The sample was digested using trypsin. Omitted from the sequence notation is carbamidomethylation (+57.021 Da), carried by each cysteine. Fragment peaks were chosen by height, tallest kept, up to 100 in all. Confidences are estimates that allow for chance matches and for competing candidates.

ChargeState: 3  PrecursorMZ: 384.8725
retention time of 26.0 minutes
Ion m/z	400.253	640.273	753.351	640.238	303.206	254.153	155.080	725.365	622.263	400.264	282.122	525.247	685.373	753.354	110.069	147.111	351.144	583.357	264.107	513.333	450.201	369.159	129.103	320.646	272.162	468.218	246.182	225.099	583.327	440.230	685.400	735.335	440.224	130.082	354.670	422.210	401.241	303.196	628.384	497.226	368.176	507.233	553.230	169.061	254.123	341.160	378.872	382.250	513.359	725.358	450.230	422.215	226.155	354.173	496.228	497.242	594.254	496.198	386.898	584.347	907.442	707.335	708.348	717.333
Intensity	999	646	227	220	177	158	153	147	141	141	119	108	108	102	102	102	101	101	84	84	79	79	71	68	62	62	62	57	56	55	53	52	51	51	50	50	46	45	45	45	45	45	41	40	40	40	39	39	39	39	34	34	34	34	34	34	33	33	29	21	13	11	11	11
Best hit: SGHSVGDLPGVK [confident]
Modified residues: none
Calculated monoisotopic mass: 1151.5935 Da
Error: +1.9 ppm
Backbone bonds with an ion: 9 of 11
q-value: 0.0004
Order not fixed by the main ion series: S1-H3
What each peak is:
110.069: Imm-H
129.103: y1-18
147.111: y1
225.099: int HS
246.182: y2
254.123: a3
254.153: int PGV
264.107: b3-18
282.122: b3
303.206: y3
320.646: b7(2+)
341.160: a4
351.144: b4-18
368.176: b8-18(2+)
369.159: b4
378.872: precursor-18(3+)
382.250: y4-18
400.253: y4
440.230: a5
450.201: b5-18
468.218: b5
507.233: b6-18
513.333: y5
525.247: b6
622.263: b7-18
640.273: b7
685.400: y7
725.365: a8
735.335: b8-18
753.354: b8
907.442: b10